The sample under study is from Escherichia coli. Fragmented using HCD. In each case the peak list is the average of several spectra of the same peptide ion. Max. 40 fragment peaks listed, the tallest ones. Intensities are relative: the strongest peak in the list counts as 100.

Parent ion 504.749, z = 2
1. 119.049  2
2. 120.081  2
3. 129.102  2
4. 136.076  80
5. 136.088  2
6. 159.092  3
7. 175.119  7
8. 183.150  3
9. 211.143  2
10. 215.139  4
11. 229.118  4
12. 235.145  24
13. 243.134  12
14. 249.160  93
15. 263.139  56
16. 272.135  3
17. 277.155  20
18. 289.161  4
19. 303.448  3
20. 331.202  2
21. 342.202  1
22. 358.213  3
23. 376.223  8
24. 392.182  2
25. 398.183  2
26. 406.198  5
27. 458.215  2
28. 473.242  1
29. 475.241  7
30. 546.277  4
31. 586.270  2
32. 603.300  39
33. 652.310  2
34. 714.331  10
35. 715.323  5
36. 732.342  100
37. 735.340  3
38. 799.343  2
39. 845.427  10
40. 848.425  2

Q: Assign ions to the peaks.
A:
136.08 → imm. Y
159.09 → imm. W
175.12 → y1+
215.14 → internal-IE-CO
243.13 → internal-IE
249.16 → a2+
272.14 → y2-NH3+
277.16 → b2+
289.16 → y2+
406.20 → b3+
458.22 → y3-NH3+
475.24 → y3+
546.28 → y4+
586.27 → y5-NH3+
603.30 → y5+
714.33 → y6-H2O+
715.32 → y6-H2O+ 13C
732.34 → y6+
845.43 → y7+

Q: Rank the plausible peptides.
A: YIEGAWNR (99%)